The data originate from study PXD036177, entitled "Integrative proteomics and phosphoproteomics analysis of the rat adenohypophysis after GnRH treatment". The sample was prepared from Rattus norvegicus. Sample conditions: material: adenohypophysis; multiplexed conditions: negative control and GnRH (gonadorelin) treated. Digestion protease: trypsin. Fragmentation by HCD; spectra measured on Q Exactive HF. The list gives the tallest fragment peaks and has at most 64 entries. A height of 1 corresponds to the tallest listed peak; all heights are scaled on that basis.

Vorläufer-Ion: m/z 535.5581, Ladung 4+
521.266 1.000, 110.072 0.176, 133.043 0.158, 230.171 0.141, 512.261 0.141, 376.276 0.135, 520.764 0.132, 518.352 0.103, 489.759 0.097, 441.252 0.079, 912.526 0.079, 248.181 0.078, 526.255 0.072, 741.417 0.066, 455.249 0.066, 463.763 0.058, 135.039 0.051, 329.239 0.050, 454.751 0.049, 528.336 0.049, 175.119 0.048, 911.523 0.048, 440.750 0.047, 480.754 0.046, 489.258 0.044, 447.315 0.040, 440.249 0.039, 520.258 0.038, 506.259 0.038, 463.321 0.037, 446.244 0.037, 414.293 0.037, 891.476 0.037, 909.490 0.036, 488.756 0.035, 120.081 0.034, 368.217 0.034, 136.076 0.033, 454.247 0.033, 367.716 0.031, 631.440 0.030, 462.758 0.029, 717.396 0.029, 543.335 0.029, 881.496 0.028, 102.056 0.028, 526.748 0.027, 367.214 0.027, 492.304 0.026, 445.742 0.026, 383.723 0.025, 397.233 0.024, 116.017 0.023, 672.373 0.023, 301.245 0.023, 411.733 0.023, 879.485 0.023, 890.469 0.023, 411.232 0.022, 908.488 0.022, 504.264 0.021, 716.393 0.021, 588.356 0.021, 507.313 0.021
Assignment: [TMT6plex]-NAIHTYVQAGSHIAAK[TMT6plex], very likely
Matched intensity: 18% | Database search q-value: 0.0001 | Protein match: Catalase (Cat, P04762) | Position in protein: 507-522 | Taxon: Rattus norvegicus | Observed mass: 2138.203 Da
Fragment annotation: y(1) (376.276) | y(2) (447.315) | y(3) (518.352) | y(4) (631.440) | y(8)^2 (492.304) | b(3) (528.336) | b(5)^2 (383.723) | imm. H (110.072) | imm. Y (136.076) | intact tag (230.171)